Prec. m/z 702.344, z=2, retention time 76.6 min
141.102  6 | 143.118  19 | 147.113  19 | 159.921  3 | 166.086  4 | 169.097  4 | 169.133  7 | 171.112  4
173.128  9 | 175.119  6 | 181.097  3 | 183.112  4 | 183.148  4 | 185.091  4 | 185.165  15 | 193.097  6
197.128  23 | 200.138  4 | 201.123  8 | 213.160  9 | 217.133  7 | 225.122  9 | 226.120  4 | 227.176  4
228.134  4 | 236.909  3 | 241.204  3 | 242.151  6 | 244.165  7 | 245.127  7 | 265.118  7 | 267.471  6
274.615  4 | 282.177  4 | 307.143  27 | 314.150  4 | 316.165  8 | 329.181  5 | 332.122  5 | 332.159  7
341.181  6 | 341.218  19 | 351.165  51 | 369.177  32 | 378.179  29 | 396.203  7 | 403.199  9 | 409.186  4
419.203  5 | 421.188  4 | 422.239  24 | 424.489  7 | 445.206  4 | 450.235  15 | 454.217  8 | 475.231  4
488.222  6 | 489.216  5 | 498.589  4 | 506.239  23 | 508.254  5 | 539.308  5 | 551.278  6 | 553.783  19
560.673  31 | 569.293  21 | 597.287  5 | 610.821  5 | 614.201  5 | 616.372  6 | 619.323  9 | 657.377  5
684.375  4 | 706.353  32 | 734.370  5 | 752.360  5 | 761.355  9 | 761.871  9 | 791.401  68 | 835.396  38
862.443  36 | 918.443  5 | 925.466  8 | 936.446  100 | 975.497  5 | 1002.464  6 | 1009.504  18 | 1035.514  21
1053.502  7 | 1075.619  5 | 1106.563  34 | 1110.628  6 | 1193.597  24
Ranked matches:
1. (pyro)-QIGSVTESLQAC(cam)K (70%)
2. (pyro)-QIGSVTESIQAC(cam)K (25%)
The sequence fits with Ile and with Leu.
Annotated peaks for the leading candidate: 147.113 [y1], 307.143 [y2], 378.179 [y3], 506.239 [y4], 619.323 [y5], 706.353 [y6], 835.396 [y7], 936.446 [y8], 1035.514 [y9], 225.122 [b2], 369.177 [b4], 569.293 [b6], 489.216 [y4-NH3], 918.443 [y8-H2O], 265.118 [b3-NH3], 351.165 [b4-H2O], 450.235 [b5-H2O], 551.278 [b6-H2O], 197.128 [a2], 341.181 [a4], 143.118 [int. IG-CO], 171.112 [int. IG], 173.128 [int. VT-CO], 183.112 [int. VT-H2O], 201.123 [int. VT], 242.151 [int. LQ], 329.181 [int. SLQ]

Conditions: Sample: Homo sapiens. Experimental condition: strain: NB4; material: cells; medium: RPMI-1640; method: label-free nanoLC-MS/MS, Q Exactive, Top10 HCD. Fragmentation by HCD.